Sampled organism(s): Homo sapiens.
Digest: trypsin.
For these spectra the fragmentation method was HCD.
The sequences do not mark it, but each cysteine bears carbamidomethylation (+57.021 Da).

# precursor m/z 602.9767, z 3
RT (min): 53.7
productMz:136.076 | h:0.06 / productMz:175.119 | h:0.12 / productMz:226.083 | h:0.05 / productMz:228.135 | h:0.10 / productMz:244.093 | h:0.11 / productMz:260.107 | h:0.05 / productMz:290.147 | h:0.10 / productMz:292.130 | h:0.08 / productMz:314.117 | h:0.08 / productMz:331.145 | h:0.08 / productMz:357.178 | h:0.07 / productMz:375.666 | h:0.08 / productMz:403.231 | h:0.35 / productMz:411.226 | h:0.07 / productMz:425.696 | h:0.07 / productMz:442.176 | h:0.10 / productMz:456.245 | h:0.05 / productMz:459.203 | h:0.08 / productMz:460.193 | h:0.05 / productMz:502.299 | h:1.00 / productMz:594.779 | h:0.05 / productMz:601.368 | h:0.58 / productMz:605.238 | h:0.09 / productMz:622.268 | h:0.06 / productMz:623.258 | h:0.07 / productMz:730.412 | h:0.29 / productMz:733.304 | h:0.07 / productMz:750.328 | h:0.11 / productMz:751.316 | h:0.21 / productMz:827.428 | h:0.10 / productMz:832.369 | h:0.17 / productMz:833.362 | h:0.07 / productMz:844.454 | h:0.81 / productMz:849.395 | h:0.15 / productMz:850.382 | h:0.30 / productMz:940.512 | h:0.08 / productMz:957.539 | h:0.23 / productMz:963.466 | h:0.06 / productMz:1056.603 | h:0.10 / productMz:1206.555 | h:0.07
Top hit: QAMQYQ(+0.98)VLNEVVIDR
Est. probability: 0.70
Could also be: QAMQYQVLNEVVIDR via the M+1 peak (prob. 0.15); QAMQ(+0.98)YQVLNEVVIDR (prob. 0.10)
Taxon: Homo sapiens
Neutral mass: 1805.908 Da
Ions assigned, assuming the first:
m/z 175.119: y1
m/z 290.147: y2
m/z 403.231: y3
m/z 502.299: y4
m/z 601.368: y5
m/z 730.412: y6
m/z 844.454: y7
m/z 957.539: y8
m/z 1056.603: y9
m/z 331.145: b3
m/z 459.203: b4
m/z 622.268: b5
m/z 751.316: b6
m/z 850.382: b7
m/z 963.466: b8
m/z 1206.555: b10
m/z 827.428: y7-NH3
m/z 940.512: y8-NH3
m/z 314.117: b3-NH3
m/z 442.176: b4-NH3
m/z 605.238: b5-NH3
m/z 733.304: b6-H2O
m/z 832.369: b7-H2O
m/z 226.083: int NE-H2O
m/z 228.135: int LN
m/z 244.093: int NE
m/z 260.107: int MQ
m/z 292.130: int QY
m/z 357.178: int LNE
m/z 456.245: int Q(+0.98)VLN
m/z 136.076: Imm-Y